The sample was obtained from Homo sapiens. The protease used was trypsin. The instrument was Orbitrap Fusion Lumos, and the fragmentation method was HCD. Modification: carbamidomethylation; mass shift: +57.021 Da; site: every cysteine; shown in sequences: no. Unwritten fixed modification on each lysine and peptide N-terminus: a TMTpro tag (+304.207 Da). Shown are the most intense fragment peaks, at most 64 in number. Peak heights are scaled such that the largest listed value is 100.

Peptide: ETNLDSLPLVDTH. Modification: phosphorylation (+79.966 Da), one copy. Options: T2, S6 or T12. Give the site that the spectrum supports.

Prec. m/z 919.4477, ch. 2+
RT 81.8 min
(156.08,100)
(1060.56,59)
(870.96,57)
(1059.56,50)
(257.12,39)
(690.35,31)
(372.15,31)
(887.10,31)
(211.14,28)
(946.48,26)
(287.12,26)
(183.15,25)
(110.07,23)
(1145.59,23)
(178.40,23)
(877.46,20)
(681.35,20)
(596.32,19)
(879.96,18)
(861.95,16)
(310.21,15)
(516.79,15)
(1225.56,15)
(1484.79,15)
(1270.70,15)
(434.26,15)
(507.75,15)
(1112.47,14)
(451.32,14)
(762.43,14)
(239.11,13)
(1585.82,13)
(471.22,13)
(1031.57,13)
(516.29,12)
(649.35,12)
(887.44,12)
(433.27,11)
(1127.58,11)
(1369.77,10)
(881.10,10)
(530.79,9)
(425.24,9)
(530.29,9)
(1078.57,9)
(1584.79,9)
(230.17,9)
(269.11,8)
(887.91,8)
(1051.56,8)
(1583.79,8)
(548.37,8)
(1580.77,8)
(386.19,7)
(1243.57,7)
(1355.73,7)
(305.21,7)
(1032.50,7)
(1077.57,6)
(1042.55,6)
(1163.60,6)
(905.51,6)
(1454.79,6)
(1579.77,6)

b3 at 649.35, b4 at 762.43 and b5 at 877.46 can be explained by S6 but not by T2. With the modification on S6 there is a fit to y2 at 257.12, y3 at 372.15 and y6 at 681.35; with it on T12 there is not. The modification lies on S6, hence ETNLDS(+79.97)LPLVDTH.

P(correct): 99%
Labelled peaks: 110.07: immonium H; 156.08: y1; 239.11: y2-18; 257.12: y2; 305.21: cleaved tag; 310.21: internal-PLV; 372.15: y3; 425.24: internal-PLVD; 434.26: b1; 471.22: y4; 649.35: b3; 681.35: y6; 762.43: b4; 877.46: b5; 946.48: b6-98; 1059.56: b7-98; 1060.56: b7-98 13C